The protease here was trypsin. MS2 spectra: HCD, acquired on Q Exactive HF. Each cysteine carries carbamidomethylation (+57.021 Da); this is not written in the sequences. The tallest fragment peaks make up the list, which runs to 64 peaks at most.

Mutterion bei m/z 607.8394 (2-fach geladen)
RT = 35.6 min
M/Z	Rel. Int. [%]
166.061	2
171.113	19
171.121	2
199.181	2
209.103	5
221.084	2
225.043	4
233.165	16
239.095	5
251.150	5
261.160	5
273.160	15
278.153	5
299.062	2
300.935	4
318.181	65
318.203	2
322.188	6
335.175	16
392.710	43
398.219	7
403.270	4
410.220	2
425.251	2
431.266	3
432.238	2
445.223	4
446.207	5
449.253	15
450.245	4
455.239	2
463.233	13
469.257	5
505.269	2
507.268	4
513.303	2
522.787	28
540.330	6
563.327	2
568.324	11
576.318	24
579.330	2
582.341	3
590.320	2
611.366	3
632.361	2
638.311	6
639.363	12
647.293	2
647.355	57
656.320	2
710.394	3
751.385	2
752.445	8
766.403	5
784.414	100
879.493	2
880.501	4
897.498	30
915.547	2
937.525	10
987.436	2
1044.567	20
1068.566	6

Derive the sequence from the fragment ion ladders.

A precursor at m/z 607.8394 with charge 2+ means a neutral mass of 1213.664 Da.

y series from the C-terminal end, starting value H2O + H+ (19.018):
y2 278.153: +259.135 = possibly K + M
y3 335.175: +57.022 = G
y4 463.233: +128.058 = Q
y5 576.318: +113.085 = L/I
y6 647.355: +71.037 = A
y7 784.414: +137.059 = H
y8 897.498: +113.084 = L/I
y9 1044.567: +147.069 = F
Remaining mass between the last y ion and MH+: 170.10 = possibly A + V, or G + L/I

b fragments, read from the N-terminus, starting with one proton (1.007):
b2 171.113: +170.106 = possibly A + V, or G + L/I
b3 318.181: +147.068 = F
b4 431.266: +113.085 = L/I
b5 568.324: +137.058 = H
b6 639.363: +71.039 = A
b7 752.445: +113.082 = L/I
b8 880.501: +128.056 = Q
b9 937.525: +57.024 = G
b10 1068.566: +131.041 = M
Remaining mass between the last b ion and MH+ - H2O: 128.09 = K

From these steps alone: [170.106 Da]FLHALQGMK. L is written for L/I.

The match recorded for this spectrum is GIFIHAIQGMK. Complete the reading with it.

- GI: calculated 170.106, observed 170.106
Whole peptide: calculated 1213.664 Da, measured 1213.664.

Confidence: very strong
Peak identities: b2 at 171.11 | int HA at 209.10 | int IF-CO at 233.17 | int IH at 251.15 | int IF at 261.16 | y2 at 278.15 | b3 at 318.18 | int IHA at 322.19 | y3 at 335.18 | y7++ at 392.71 | int FIH at 398.22 | a4 at 403.27 | b4 at 431.27 | b8-NH3++ at 432.24 | y4-H2O at 445.22 | y4-NH3 at 446.21 | y8++ at 449.25 | int HAIQ at 450.25 | y4 at 463.23 | int FIHA at 469.26 | y9++ at 522.79 | a5 at 540.33 | b5 at 568.32 | y5 at 576.32 | y10++ at 579.33 | a6 at 611.37 | b6 at 639.36 | y6 at 647.36 | b7 at 752.45 | y7 at 784.41 | b8 at 880.50 | y8 at 897.50 | b9 at 937.53 | y9 at 1044.57 | b10 at 1068.57